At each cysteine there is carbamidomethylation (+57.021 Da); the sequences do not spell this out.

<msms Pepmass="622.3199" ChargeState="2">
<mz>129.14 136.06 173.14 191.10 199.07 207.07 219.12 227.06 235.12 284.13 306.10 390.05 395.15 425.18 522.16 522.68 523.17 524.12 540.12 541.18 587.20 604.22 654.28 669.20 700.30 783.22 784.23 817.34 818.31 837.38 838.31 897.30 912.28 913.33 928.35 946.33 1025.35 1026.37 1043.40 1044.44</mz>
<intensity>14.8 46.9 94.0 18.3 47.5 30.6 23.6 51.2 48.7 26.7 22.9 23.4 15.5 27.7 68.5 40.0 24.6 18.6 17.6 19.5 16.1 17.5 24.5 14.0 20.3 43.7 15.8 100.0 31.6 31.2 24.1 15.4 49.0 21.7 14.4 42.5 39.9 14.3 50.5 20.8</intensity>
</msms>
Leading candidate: SLPEYLQEHK, 99%
Modifications: none; Precursor mass error: +0.6 ppm; Intensity explained: 43%; Cleavages seen: 6 of 9; Source protein: Carbamoyl phosphate synthase small chain (carA, Q112P0)
Annotated peaks: 284.13 y2; 541.18 y4; 654.28 y5; 817.34 y6; 946.33 y7; 1043.40 y8; 522.16 y8^2+; 395.15 y3-18; 928.35 y7-18; 173.14 a2; 136.06 immonium Y; 818.31 y6 13C; 1044.44 y8 13C

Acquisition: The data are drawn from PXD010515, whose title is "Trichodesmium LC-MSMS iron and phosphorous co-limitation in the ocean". Derived from Trichodesmium erythraeum IMS101. The sample was digested using trypsin. Instrument: Orbitrap Fusion. MS2 resolution: low (0.5 m/z tolerance).